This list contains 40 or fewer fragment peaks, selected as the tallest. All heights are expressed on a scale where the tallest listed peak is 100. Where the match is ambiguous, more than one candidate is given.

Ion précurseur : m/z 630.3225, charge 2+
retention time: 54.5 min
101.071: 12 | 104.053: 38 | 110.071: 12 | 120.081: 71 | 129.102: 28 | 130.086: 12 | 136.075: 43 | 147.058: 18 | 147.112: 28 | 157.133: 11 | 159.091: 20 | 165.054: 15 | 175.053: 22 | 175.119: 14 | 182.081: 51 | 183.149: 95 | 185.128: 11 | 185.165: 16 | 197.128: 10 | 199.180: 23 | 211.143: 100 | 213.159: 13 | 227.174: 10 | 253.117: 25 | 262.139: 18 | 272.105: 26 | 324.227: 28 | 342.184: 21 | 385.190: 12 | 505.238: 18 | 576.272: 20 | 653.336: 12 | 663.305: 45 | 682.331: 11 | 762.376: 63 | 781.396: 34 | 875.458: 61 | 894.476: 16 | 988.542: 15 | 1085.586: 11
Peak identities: 762.376 -> y7, 875.458 -> y8, 663.305 -> y6, 104.053 -> immonium M, 129.102 -> y1-H2O, 324.227 -> PLI internal, 147.112 -> y1, 272.105 -> b2, 175.053 -> b1, 159.091 -> immonium W, 576.272 -> y5, 505.238 -> y4, 262.139 -> y2, 147.058 -> a1, 988.542 -> y9, 130.086 -> y1-NH3, 385.190 -> b3, 1085.586 -> y10
Best candidate: [Carbamyl]-MPLIVSAGWDK
Confidence: probable
Formula: C57H90N14O16S | Calculated monoisotopic mass: 1258.6380 Da | Error: -6.0 ppm | Share of listed intensity explained: 44% | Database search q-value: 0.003 | Neutral mass: 1258.630 Da | Order not shown by the fragments: G8-W9

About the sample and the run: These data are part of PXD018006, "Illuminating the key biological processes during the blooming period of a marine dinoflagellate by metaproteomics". Organism: Prorocentrum donghaiense. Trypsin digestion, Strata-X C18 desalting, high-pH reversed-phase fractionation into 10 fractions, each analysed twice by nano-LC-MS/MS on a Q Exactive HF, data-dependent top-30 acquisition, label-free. Conditions of this sample: material: cells (field phytoplankton); setting: coastal sea, dinoflagellate bloom area; extract: tryptic peptides, high-pH reversed-phase fraction. Proteins were proteolysed with trypsin. Setup: Q Exactive HF, HCD.